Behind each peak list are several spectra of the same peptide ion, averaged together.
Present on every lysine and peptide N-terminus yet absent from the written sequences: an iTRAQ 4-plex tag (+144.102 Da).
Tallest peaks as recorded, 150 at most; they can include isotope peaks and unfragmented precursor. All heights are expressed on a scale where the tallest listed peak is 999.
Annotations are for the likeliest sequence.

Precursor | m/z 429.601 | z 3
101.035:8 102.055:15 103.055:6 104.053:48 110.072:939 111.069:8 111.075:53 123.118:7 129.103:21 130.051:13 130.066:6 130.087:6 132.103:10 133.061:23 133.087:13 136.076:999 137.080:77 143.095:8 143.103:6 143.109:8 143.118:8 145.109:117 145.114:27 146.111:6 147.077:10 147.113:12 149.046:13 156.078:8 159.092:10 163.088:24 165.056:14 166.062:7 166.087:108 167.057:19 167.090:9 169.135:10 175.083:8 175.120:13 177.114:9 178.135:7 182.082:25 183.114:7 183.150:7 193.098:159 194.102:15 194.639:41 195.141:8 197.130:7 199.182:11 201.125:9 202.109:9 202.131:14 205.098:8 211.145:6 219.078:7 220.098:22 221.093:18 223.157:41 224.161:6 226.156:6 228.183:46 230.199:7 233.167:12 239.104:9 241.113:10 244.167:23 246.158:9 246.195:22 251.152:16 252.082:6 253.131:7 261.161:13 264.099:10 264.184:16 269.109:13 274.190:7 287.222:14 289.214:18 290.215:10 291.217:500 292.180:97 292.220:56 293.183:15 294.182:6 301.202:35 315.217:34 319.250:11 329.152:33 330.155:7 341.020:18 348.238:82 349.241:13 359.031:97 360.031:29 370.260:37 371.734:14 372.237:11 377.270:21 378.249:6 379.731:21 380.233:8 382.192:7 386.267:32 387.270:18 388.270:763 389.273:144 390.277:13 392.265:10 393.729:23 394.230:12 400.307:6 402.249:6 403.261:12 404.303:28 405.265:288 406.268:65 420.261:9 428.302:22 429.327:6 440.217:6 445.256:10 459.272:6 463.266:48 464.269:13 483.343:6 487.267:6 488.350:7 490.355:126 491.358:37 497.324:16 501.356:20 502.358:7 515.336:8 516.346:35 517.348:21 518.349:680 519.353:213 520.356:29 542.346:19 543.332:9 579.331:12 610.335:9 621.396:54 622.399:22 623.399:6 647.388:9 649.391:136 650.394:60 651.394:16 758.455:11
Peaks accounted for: 104.05 (M immonium); 110.07 (H immonium); 111.08 (H immonium iso1); 145.11 (whole tag); 146.11 (whole tag iso1); 183.15 (internal-IP-CO); 194.64 (y2²⁺); 195.14 (y2²⁺ iso1); 211.15 (internal-IP); 223.16 (internal-HI-CO); 224.16 (internal-HI-CO iso1); 241.11 (internal-MH-CO); 251.15 (internal-HI); 264.18 (a1); 269.11 (internal-MH); 274.19 (y1-NH3); 291.22 (y1); 292.18 (b1); 292.22 (y1 iso1); 293.18 (b1 iso1); 294.18 (b1 iso2); 370.26 (y2-H2O); 377.27 (a2); 382.19 (internal-LMH); 388.27 (y2); 389.27 (y2 iso1); 390.28 (y2 iso2); 393.73 (b5²⁺); 394.23 (b5²⁺ iso1); 405.27 (b2); 406.27 (b2 iso1); 483.34 (y3-H2O); 490.36 (a3); 491.36 (a3 iso1); 501.36 (y3); 502.36 (y3 iso1); 518.35 (b3); 519.35 (b3 iso1); 520.36 (b3 iso2); 621.40 (a4); 622.40 (a4 iso1); 623.40 (a4 iso2); 649.39 (b4); 650.39 (b4 iso1); 651.39 (b4 iso2)
Putative IDs:
- FLLMHIPK, probability 99%
Formula: C57[13C]6H103N13[15N]2O11S
Share of listed intensity explained: 62%
Stretches of unproven order: none

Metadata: Source organism: Plasmodium falciparum. Fragmentation = HCD.